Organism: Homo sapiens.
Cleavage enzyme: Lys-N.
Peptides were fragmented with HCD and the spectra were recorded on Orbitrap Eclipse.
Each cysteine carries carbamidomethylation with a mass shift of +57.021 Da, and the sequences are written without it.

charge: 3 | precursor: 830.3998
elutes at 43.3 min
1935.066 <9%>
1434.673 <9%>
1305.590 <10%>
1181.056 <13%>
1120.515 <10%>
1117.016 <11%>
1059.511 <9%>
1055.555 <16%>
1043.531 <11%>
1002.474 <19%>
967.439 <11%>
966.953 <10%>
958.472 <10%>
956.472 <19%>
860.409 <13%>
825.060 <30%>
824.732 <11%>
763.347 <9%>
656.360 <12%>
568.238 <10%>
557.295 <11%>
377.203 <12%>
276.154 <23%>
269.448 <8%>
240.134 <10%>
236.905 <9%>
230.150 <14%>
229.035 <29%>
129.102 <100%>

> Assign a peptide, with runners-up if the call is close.
1. KEDIAVNGEVEGKEEVEQETKE (confidence 99%)

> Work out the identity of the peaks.
230.150 a2 | 240.134 b2-H2O | 276.154 y2 | 377.203 y3 | 557.295 b5 | 656.360 b6 | 763.347 y6 | 824.732 precursor-NH3^3 | 825.060 precursor-NH3^3 isotope | 860.409 y15^2 | 956.472 b9 | 966.953 y17^2 | 1002.474 y18^2 | 1055.555 b10 | 1120.515 y9 | 1181.056 y21^2 | 1434.673 y12

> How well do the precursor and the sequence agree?
Theoretical m/z 830.4012; mass error -1.6 ppm.

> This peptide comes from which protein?
Neurofilament medium polypeptide (NEFM, P07197), residues 797 to 818.